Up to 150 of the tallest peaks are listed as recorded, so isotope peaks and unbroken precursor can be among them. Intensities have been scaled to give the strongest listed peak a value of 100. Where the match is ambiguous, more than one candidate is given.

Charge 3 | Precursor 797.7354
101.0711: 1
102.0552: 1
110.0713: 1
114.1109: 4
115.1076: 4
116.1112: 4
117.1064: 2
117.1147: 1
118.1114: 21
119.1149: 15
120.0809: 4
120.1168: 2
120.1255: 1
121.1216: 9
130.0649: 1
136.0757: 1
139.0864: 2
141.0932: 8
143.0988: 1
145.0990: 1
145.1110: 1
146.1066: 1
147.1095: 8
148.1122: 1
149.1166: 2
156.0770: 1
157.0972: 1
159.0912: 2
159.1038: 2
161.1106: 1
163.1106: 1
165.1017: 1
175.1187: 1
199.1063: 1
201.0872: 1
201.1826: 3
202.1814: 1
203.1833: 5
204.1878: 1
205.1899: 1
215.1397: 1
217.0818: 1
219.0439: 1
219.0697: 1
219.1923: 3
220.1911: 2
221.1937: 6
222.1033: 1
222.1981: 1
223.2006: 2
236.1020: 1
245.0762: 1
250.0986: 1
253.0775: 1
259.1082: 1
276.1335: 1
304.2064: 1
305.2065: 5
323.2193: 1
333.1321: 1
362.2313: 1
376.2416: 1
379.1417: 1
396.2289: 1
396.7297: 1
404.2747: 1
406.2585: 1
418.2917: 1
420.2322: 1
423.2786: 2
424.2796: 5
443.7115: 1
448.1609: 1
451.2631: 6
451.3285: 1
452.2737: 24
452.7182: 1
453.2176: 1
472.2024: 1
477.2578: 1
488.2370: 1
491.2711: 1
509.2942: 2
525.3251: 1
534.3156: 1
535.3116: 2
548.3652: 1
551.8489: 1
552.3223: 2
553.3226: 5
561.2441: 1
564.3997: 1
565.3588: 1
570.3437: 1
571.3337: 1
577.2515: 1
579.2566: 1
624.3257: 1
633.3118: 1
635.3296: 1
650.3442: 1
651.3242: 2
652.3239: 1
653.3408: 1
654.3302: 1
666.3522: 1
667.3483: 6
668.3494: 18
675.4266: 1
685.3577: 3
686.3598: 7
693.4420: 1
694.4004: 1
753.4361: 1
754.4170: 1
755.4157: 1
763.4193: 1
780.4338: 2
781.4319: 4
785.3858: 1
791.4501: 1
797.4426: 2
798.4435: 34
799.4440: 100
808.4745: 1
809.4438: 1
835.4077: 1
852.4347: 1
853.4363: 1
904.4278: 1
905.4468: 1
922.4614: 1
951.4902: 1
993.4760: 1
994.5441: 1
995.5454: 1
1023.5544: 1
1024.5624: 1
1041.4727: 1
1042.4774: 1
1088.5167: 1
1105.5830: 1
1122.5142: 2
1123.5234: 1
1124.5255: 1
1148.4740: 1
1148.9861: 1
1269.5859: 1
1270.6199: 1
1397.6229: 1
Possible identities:
* [iTRAQ8plex]-GDSSPSSAEFQWDELK[iTRAQ8plex], high, 90%
PTMs: an iTRAQ 8-plex tag on the N-terminus and an iTRAQ 8-plex tag on K16 | Precursor mass error: -0.3 ppm | Bond coverage: 10 of 15 | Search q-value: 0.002 | Taxon: Penaeus vannamei | Precursor neutral mass: 2390.184 Da | Residues the ladder does not order: P5-S6, S7-A8, W12-D13, L15-K16
Peak assignments: y2 (564.40) | y3 (693.44) | y5 (994.54) | b1 (362.23) | b2 (477.26) | b4 (651.32) | b6 (835.41) | b8 (993.48) | b9 (1122.51) | b10 (1269.59) | y3-H2O (675.43) | y6-NH3 (1105.58) | y13-H2O^2 (905.45) | b4-H2O (633.31) | b7-H2O (904.43) | immonium Q (101.07) | immonium E (102.06) | immonium W (159.09) | reporter ion (114.11) | reporter ion (115.11) | reporter ion (116.11) | reporter ion (117.11) | reporter ion (117.11) | reporter ion (118.11) | reporter ion (119.11) | reporter ion (120.12) | reporter ion (121.12) | b4+i (652.32) | y5+i (995.55) | b9+i (1123.52) | b9+2i (1124.53)

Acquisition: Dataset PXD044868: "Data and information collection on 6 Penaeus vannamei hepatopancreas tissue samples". The sample is from Penaeus vannamei. Recorded for this sample: material: hepatopancreas; treatment: white spot syndrome virus infection; time: 12 h post infection. The peptides come from proteins digested with trypsin. Acquired on Q Exactive HF.